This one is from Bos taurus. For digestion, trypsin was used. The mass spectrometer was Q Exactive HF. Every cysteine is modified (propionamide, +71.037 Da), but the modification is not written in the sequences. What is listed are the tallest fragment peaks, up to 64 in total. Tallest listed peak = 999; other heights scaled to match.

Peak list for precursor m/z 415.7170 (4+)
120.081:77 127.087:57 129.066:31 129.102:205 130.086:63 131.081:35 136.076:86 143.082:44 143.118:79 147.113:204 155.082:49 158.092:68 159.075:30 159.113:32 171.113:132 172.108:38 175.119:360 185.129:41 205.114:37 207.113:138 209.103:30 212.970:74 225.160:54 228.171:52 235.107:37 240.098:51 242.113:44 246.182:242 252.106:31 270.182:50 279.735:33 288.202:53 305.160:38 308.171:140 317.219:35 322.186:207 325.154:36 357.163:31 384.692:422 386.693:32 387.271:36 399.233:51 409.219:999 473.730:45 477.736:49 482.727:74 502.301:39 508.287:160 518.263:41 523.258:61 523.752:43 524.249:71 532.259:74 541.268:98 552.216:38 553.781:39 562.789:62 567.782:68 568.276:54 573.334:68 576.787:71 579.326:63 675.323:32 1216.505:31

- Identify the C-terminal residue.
  That is arginine (R).

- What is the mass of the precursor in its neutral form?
  1658.839 Da, where the mass equals 4 times (m/z − 1.00728).

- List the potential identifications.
  VAHSEKPGSTSAVSFR
Match probability: 99%

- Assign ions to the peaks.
  175.12 → y1
322.19 → y2
409.22 → y3
205.11 → y3^2
508.29 → y4
579.33 → y5
171.11 → b2
308.17 → b3
524.25 → b5
541.27 → b11^2
576.79 → b12^2
158.09 → y1-17
305.16 → y2-17
532.26 → b11-18^2
567.78 → b12-18^2
568.28 → b12-17^2
143.12 → a2
127.09 → int PG-28
131.08 → int SA-28
155.08 → int PG
159.08 → int SA
207.11 → int SF-28
209.10 → int AH
235.11 → int SF
242.11 → int PGS
120.08 → Imm-F

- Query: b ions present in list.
  b2, b3, b5, b11 and b12.